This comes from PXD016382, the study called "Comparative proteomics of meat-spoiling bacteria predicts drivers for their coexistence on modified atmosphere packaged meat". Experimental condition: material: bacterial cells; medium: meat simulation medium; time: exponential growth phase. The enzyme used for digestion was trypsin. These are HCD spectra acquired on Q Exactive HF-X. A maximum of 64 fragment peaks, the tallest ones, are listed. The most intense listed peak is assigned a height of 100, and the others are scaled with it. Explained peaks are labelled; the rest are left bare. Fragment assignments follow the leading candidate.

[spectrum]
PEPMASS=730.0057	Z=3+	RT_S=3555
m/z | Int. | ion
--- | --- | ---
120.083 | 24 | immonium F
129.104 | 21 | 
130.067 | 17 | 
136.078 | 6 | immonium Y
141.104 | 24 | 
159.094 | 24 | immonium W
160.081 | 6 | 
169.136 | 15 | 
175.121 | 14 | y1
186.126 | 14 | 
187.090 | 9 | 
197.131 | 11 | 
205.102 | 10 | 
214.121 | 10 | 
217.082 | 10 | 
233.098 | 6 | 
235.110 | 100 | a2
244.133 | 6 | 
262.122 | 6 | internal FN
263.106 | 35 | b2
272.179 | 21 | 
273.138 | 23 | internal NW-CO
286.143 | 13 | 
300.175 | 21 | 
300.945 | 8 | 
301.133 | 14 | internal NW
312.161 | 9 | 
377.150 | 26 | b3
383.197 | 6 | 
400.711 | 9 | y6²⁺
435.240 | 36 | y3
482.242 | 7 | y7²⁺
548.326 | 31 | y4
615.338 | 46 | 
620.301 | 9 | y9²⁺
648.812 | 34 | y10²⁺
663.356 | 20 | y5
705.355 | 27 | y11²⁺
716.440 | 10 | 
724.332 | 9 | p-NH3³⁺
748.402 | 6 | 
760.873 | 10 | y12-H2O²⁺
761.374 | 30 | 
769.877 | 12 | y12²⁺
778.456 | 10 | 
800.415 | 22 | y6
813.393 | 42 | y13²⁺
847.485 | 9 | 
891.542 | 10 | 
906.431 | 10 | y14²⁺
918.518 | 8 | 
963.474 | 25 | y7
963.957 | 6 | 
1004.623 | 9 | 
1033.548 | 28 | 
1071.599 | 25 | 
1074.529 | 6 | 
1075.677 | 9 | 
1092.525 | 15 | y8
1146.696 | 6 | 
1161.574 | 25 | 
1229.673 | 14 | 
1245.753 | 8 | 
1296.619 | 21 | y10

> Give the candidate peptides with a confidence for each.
{"DFNWSELGFEYHDLPYR": "99%"}

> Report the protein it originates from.
Branched-chain-amino-acid aminotransferase (KIJ07_06400, A0ABS7V4S2, Leuconostoc gelidum), residues 10 to 26; it is shared, with other genes numbering 2.

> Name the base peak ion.
Assignment for m/z 235.110: a2, i.e. the first 2 residues (DF), charge 1+, minus CO.

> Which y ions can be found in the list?
y1, y3, y4, y5, y6, y7, y8, y9, y10, y11, y12, y13 and y14.

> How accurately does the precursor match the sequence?
The error is +11.6 ppm, given a calculated m/z of 729.9972.